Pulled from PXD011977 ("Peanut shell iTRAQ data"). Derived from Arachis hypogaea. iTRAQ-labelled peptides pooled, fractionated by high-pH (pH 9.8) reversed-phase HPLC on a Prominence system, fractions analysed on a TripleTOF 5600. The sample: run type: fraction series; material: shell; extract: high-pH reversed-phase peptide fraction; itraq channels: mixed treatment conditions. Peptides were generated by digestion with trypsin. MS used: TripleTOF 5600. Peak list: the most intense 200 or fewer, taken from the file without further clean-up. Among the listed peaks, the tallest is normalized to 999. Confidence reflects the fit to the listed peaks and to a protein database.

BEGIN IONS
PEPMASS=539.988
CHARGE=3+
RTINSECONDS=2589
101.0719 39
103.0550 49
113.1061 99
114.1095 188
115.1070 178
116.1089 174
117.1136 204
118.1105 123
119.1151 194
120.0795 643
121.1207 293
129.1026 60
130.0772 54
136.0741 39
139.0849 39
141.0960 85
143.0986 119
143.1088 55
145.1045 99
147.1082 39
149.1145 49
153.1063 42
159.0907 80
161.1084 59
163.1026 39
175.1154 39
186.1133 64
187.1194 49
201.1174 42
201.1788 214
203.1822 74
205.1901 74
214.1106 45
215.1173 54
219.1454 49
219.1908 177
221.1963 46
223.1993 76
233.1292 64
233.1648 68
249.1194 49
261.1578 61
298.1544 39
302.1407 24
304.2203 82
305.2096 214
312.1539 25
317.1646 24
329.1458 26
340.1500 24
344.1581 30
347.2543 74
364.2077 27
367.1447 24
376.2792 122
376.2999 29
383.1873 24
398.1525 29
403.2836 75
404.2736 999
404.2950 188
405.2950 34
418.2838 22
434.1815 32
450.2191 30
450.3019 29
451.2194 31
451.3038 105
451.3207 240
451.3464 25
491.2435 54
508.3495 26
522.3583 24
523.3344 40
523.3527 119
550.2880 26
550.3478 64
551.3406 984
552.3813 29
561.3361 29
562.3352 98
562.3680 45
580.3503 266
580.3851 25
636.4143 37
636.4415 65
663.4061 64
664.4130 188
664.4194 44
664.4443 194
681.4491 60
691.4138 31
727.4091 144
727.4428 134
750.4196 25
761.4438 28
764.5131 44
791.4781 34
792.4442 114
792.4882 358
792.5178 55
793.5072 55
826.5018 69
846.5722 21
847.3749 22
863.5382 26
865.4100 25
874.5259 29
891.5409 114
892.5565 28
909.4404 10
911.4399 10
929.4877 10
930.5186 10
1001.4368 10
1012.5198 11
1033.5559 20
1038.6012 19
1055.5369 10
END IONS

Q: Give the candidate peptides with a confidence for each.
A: {"(+304.21)-VFLQVFEK(+304.21)": "90%", "(+304.21)-VFIQVFEK(+304.21)": "5%"}

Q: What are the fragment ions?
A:
* 101.07 = immonium Q
* 113.11 = tag reporter
* 114.11 = tag reporter
* 115.11 = tag reporter
* 116.11 = tag reporter
* 117.11 = tag reporter
* 118.11 = tag reporter
* 119.12 = tag reporter
* 121.12 = tag reporter
* 233.16 = internal-FL-CO
* 261.16 = internal-FL
* 305.21 = tag ion
* 364.21 = y3²⁺
* 376.28 = a1
* 404.27 = b1
* 451.32 = y1
* 523.35 = a2
* 551.34 = b2
* 562.34 = y2-H2O
* 580.35 = y2
* 636.44 = a3
* 664.44 = b3
* 727.44 = y3
* 792.49 = b4
* 826.50 = y4
* 874.53 = b5-NH3
* 891.54 = b5
* 892.56 = b5 iso1
* 1038.60 = b6

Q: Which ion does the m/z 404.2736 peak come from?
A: m/z 404.2736 is b1: the first residue (V), charge 1+.

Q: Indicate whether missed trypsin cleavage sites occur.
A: Missed sites: 0.